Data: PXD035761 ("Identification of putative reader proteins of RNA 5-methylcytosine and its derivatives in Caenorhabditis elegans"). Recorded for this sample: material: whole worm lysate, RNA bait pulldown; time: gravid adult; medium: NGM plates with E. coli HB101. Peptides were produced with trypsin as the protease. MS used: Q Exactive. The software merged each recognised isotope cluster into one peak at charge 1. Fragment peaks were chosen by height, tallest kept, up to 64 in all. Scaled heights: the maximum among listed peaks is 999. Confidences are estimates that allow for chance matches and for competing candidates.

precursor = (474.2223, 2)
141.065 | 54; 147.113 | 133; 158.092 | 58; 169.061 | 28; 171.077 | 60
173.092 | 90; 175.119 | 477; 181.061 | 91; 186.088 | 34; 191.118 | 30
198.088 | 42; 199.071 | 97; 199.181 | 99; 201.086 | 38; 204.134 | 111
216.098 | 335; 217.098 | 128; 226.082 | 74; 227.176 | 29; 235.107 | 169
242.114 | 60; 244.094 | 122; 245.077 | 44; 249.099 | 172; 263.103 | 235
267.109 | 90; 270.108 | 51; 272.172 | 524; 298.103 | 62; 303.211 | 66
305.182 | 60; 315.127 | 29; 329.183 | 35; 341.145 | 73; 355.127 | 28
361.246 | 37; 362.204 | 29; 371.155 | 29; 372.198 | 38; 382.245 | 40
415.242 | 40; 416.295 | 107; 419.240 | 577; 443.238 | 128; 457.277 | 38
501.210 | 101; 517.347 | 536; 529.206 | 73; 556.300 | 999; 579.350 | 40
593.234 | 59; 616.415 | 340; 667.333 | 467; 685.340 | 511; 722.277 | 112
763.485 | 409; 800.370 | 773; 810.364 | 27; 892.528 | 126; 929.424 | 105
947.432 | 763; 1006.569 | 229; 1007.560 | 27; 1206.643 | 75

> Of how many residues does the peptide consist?
7 amino acid residues.

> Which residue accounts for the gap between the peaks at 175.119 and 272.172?
The peaks are 97.053 apart, matching proline (P) with residue mass 97.053.

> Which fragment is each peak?
158.092 = y1-17; 175.119 = y1; 235.107 = a2; 245.077 = int(DE); 249.099 = int(EH-18); 263.103 = b2; 267.109 = int(EH); 272.172 = y2; 419.240 = y3; 501.210 = a4; 529.206 = b4; 556.300 = y4; 667.333 = y5-18; 685.340 = y5; 800.370 = y6; 947.432 = prec

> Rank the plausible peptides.
1) FDEHFPR [high]

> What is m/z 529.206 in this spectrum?
The peak at m/z 529.206 is b4: the first 4 residues (FDEH), charge 1+.

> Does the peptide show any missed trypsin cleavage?
Zero missed sites.

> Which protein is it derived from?
Serine/threonine-protein phosphatase Pgam5, mitochondrial (pgam-5, Q09422), residues 47 to 53.

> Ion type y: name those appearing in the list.
y1, y2, y3, y4, y5 and y6.